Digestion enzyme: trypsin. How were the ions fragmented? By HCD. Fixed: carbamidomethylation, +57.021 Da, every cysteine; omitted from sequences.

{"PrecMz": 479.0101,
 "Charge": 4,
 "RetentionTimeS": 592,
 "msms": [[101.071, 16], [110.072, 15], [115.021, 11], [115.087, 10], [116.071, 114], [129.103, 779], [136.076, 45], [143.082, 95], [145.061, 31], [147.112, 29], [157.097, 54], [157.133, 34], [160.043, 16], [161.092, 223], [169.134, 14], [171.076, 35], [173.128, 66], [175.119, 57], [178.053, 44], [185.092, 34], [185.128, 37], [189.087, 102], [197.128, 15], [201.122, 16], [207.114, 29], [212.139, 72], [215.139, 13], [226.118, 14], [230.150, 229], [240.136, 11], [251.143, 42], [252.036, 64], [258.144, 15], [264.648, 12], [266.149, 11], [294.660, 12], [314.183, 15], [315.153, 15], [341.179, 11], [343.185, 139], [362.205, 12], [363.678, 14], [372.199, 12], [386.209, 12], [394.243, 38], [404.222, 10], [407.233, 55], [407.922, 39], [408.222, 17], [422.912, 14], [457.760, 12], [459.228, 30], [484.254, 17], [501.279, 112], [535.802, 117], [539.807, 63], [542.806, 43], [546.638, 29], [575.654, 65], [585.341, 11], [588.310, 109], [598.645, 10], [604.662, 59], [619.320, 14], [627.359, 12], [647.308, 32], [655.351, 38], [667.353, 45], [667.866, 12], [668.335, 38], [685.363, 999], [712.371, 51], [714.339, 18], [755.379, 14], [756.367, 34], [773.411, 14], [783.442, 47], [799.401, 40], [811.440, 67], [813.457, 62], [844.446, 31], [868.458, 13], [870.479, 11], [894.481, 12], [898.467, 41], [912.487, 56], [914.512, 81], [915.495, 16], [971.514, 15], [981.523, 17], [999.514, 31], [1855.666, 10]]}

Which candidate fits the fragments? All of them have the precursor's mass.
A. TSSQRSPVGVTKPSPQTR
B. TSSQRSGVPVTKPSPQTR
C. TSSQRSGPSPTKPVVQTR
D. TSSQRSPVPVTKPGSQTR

A fits best. Count of matched b and y ions: 21 for A, 19 for B, 8 for C and 11 for D.

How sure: very high, 99%
Assignments: 175.119 (y1), 404.222 (y3), 501.279 (y4), 251.143 (y4++), 588.310 (y5), 294.660 (y5++), 685.363 (y6), 343.185 (y6++), 813.457 (y7), 407.233 (y7++), 914.512 (y8), 457.760 (y8++), 535.802 (y10++), 585.341 (y11++), 422.912 (y12+++), 546.638 (y15+++), 575.654 (y16+++), 604.662 (y17+++), 189.087 (b2), 647.308 (b6), 999.514 (b10), 386.209 (y3-H2O), 484.254 (y4-NH3), 667.353 (y6-H2O), 668.335 (y6-NH3), 171.076 (b2-H2O), 315.153 (b6-H2O++), 363.678 (b7-H2O++), 981.523 (b10-H2O), 161.092 (a2), 619.320 (a6), 129.103 (internal-VG-CO), 157.097 (internal-VG), 169.134 (internal-PV-CO), 173.128 (internal-VT-CO), 185.092 (internal-SP), 197.128 (internal-PV), 201.122 (internal-VT), 212.139 (internal-TK-H2O), 226.118 (internal-PQ), 230.150 (internal-TK), 240.136 (internal-GVT-H2O), 258.144 (internal-GVT), 372.199 (internal-SQR), 459.228 (internal-SSQR), 101.071 (Imm-Q)